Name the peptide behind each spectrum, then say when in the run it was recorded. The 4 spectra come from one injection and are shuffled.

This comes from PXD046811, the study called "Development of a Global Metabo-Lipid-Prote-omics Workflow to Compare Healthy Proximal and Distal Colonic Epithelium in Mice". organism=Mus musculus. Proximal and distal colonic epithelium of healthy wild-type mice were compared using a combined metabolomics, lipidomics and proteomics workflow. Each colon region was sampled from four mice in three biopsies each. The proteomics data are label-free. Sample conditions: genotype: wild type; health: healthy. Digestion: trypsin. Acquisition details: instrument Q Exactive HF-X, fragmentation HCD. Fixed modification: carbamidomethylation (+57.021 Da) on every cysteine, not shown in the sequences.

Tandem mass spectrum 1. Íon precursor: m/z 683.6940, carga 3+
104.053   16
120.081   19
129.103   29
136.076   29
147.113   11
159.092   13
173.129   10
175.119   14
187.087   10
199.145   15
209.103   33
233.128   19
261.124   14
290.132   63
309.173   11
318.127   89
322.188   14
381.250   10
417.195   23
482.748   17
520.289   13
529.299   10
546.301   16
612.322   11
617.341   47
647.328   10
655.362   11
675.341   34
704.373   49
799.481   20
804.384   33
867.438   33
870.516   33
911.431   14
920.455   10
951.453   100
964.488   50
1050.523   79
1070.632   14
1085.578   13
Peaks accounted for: imm. F at 120.081 | imm. Y at 136.076 | y1 at 175.119 | b2 at 209.103 | y5^2 at 309.173 | b3 at 322.188 | y8^2 at 482.748 | y4 at 520.289 | y5 at 617.341 | y6 at 704.373 | y7 at 867.438 | y8 at 964.488 | b9 at 1085.578
Leading candidate: AHIKFPIDYPYSPPTFR
Reliability: 99%
Not ruled out: none in contention
Probable second peptide in the scan: MWVFEETVNGR [z=2] - b2 at 318.127 | b3 at 417.195 | y5 at 546.301 | y6 at 675.341 | y7 at 804.384 | y8 at 951.453 | y9 at 1050.523
RT: 86.6 min

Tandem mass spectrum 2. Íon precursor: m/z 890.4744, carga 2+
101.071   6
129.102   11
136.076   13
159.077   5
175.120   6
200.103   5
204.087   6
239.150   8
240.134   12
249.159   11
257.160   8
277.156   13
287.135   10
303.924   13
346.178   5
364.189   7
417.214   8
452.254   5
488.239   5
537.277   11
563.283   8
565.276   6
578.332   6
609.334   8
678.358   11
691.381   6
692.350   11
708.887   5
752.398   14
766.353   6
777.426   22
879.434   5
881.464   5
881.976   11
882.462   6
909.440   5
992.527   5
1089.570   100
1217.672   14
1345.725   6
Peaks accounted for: imm. Q at 101.071 | imm. Y at 136.076 | int(SA) at 159.077 | y1 at 175.120 | int(AQ) at 200.103 | a2 at 249.159 | int(QK) at 257.160 | b2 at 277.156 | int(SAQ) at 287.135 | b3-H2O at 346.178 | b3 at 364.189 | b4-H2O at 417.214 | y4 at 537.277 | b5 at 563.283 | y10^2 at 609.334 | b6 at 691.381 | y12^2 at 708.887 | y13^2 at 752.398 | y6 at 766.353 | y7 at 879.434 | precursor-H2O^2 at 881.464 | precursor-NH3^2 at 881.976 | y8 at 992.527 | y9 at 1089.570 | y10 at 1217.672 | y11 at 1345.725
Leading candidate: YLSAQKPLLNDSQFR
Reliability: 99%
Not ruled out: none in contention
RT: 66.3 min

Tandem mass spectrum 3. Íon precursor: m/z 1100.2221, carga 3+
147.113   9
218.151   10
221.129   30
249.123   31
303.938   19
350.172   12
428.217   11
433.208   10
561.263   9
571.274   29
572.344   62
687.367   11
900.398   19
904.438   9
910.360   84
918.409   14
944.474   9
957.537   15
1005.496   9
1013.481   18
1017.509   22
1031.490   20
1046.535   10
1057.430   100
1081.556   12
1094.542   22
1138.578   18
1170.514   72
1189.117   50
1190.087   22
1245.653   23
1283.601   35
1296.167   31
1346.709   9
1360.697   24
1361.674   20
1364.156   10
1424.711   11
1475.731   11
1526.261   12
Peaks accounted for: y1 at 147.113 | y2 at 218.151 | a2 at 221.129 | b2 at 249.123 | b3 at 350.172 | int(KDPS) at 428.217 | b4-H2O at 433.208 | b5-H2O at 561.263 | y6 at 572.344 | y7 at 687.367 | b8-H2O at 904.438 | y10 at 957.537 | b9-H2O at 1005.496 | y28^3 at 1017.509 | y20^2 at 1081.556 | precursor-NH3^3 at 1094.542 | y21^2 at 1138.578 | y22^2 at 1189.117 | y23^2 at 1245.653 | y24^2 at 1296.167 | y13 at 1346.709 | y25^2 at 1360.697 | b24^2 at 1364.156 | y26^2 at 1424.711
Leading candidate: TFTTQETITNAETAKEWFLEAAKDPSAVAK
Reliability: 99%
Not ruled out: none in contention
Probable second peptide in the scan: TSGTVEDDLIIFPDDCEFK [z=2] - y7 at 910.360 | b9 at 918.409 | b10 at 1031.490 | y8 at 1057.430 | y9 at 1170.514 | y10 at 1283.601
RT: 102.9 min

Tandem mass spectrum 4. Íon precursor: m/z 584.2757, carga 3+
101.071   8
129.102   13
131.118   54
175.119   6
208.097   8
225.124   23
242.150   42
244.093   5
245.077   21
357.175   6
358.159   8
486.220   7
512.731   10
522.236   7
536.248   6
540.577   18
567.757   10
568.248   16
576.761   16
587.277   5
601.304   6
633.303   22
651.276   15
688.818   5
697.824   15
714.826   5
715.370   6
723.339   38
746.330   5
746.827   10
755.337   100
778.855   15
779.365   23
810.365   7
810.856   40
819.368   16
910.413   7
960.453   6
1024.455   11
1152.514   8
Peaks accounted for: imm. Q at 101.071 | y1 at 175.119 | b2-NH3 at 225.124 | b2 at 242.150 | int(QD) at 244.093 | int(DE) at 245.077 | b3 at 357.175 | int(DEI) at 358.159 | b4 at 486.220 | y8^2 at 512.731 | y4 at 522.236 | y9-H2O^2 at 567.757 | y9-NH3^2 at 568.248 | y9^2 at 576.761 | y5-CH4SO at 587.277 | y10-CH4SO^2 at 601.304 | y10^2 at 633.303 | y5 at 651.276 | y11-H2O^2 at 688.818 | y11^2 at 697.824 | y6-CH4SO at 715.370 | y12-CH4SO^2 at 723.339 | y12-H2O^2 at 746.330 | y12-NH3^2 at 746.827 | y12^2 at 755.337 | y6 at 779.365 | y13-H2O^2 at 810.365 | y13-NH3^2 at 810.856 | y13^2 at 819.368 | y7 at 910.413 | y8-CH4SO at 960.453 | y8 at 1024.455 | y9 at 1152.514
Leading candidate: LQDEIQNMKEEM[+15.9949]AR
Reliability: 99%
Not ruled out: none in contention
RT: 47.5 min